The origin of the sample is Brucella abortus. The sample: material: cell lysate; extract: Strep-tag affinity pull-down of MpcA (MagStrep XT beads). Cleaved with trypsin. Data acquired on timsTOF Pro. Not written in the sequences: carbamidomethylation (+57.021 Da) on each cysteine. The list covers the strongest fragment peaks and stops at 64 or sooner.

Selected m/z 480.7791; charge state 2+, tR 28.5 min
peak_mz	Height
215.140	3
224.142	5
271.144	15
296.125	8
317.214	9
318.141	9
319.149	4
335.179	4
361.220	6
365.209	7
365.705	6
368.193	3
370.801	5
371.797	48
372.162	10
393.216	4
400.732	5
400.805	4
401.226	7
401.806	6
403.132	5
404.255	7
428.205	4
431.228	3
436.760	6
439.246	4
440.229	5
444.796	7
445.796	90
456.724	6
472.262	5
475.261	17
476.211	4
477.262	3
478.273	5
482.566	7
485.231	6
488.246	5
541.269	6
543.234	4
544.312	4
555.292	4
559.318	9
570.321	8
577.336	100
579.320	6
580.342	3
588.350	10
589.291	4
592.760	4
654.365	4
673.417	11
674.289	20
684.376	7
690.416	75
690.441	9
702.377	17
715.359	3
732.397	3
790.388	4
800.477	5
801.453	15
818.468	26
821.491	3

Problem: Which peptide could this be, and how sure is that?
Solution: AAQLPYGLK
Confidence in the match: 99%

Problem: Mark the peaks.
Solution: y5 = 577.336 | y6 = 690.416 | y7 = 818.468 | b3 = 271.144 | y7-NH3 = 801.453 | y3 = 317.214 | y7-NH3++ = 401.226 | prec-NH3++ = 472.262 | int(LPYG) = 431.228

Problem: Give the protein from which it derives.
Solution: BON domain-containing protein (BruAb1_0658, Q57EA1), residues 194 to 202.

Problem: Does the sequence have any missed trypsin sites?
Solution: It has none.

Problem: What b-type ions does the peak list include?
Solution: b3.

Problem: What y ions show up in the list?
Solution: y3, y5, y6 and y7.